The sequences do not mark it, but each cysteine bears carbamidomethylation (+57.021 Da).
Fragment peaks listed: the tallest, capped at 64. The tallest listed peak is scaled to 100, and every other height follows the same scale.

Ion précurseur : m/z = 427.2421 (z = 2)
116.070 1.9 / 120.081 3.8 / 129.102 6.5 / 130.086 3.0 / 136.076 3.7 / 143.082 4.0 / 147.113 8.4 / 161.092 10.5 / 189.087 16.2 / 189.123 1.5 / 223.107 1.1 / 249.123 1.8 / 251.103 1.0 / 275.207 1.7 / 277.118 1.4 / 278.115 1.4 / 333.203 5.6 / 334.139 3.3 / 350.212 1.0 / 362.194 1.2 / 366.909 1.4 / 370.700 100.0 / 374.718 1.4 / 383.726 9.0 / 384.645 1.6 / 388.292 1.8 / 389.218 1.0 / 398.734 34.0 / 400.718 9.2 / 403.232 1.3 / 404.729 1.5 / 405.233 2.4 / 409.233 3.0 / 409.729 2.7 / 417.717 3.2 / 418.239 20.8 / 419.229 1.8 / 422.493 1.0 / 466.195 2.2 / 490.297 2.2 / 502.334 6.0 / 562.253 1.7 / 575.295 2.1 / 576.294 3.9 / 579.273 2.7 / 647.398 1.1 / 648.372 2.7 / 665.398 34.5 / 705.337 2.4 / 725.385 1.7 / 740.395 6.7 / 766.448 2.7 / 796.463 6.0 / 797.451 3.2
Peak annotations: 129.102 y1-H2O+, 130.086 y1-NH3+, 136.076 Imm-Y, 147.113 y1+, 161.092 a2+, 189.087 b2+, 275.207 y2+, 333.203 y5++, 334.139 b3-H2O+, 374.718 y6-H2O++, 383.726 y6++, 388.292 y3+, 418.239 prec-H2O++, 466.195 b4+, 502.334 y4+, 562.253 b5-NH3+, 579.273 b5+, 648.372 y5-NH3+, 665.398 y5+, 766.448 y6+
Sequences that fit:
#1 STYNLKK (near certain, 99%)
Mods: none
Molecular formula: C38H64N10O12
Precursor error: -1.0 ppm
Matched intensity: 40%
Observed mass: 852.470 Da

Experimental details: Recorded for this sample: run type: standard. Fragmentation was done with HCD. Source: synthetic peptides.